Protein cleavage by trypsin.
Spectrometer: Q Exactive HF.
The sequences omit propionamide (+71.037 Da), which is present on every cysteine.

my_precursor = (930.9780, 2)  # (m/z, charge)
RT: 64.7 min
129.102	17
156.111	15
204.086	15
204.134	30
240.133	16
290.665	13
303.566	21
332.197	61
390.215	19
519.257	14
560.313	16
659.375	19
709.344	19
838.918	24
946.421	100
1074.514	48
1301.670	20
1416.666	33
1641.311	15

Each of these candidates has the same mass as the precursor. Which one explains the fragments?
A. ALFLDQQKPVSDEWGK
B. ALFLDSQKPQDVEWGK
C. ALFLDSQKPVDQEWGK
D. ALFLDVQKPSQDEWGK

Pick D, ALFLDVQKPSQDEWGK.

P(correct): 99%
Fragment annotation: y(1)-H2O at 129.102, y(2) at 204.134, b(3) at 332.197, y(3) at 390.215, y(4) at 519.257, b(5) at 560.313, b(6) at 659.375, y(14)++ at 838.918, y(8) at 946.421, y(9) at 1074.514, y(11) at 1301.670, y(12) at 1416.666